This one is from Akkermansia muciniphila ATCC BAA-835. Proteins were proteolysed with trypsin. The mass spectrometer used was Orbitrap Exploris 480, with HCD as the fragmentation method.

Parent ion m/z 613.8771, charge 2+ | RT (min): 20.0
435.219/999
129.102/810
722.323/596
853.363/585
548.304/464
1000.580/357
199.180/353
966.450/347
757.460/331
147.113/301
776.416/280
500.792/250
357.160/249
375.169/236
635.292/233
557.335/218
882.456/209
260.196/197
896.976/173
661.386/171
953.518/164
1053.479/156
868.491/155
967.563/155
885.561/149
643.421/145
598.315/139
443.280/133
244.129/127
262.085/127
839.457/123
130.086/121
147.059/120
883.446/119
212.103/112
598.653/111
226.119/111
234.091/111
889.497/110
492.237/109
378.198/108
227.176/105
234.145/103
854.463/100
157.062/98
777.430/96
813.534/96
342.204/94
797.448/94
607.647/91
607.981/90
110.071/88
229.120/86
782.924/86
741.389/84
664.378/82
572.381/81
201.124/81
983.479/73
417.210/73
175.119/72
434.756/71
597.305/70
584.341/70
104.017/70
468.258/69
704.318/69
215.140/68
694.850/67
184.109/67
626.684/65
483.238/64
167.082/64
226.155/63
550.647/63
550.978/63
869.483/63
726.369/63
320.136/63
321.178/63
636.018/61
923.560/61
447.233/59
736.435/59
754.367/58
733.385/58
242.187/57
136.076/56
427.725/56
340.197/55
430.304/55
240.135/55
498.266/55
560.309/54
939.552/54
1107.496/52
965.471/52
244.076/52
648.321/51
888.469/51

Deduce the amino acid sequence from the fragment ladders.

Given a precursor m/z of 613.8771 and a charge of 2+, the neutral mass equals 1225.740 Da.

y series from the C-terminal end, starting value H2O + H+ (19.018):
y1 147.113: +128.095 = K
y2 260.196: +113.083 = L/I
y4 430.304: +170.108 = a gap that could be A + V, or G + L/I
y6 572.381: +142.077 = a mass that would fit A + A
y7 643.421: +71.040 = A
y8 757.460: +114.039 = N
y9 885.561: +128.101 = K
y10 1000.580: +115.019 = D
The last y ion falls 226.17 short of MH+, which corresponds to a mass that would fit L/I + L/I

b series, reading in from the N-terminus, initial value a proton (1.007):
b2 227.176: +226.169 = a mass that would fit L/I + L/I
b3 342.204: +115.028 = D
b5 584.341: +242.137 = a gap that could be E + L/I, or K + N
b(n) 797.448: +213.107 = a gap that could be G + R, or N + V
b(n) 868.491: +71.043 = A
b(n) 967.563: +99.072 = V
MH+ less water exceeds the last b ion by 241.17, corresponding to a gap that could be K + L/I

From these steps alone: [226.169 Da]DKNA[142.077 Da]AVLK. L stands for leucine or isoleucine, which have the same mass.

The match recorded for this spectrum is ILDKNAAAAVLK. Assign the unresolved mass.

Gap 226.169 -> IL (226.168)
Gap 142.077 -> AA (142.074)
The whole peptide comes to 1225.739 Da, against 1225.740 measured.

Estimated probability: 99%
Fragment matches: 129.102 y1-H2O; 130.086 y1-NH3; 147.113 y1; 199.180 a2; 227.176 b2; 242.187 y2-H2O; 260.196 y2; 342.204 b3; 430.304 y4; 434.756 b9^2; 443.280 y9^2; 500.792 y10^2; 557.335 y11^2; 572.381 y6; 584.341 b5; 643.421 y7; 757.460 y8; 797.448 b8; 868.491 b9; 885.561 y9; 967.563 b10; 1000.580 y10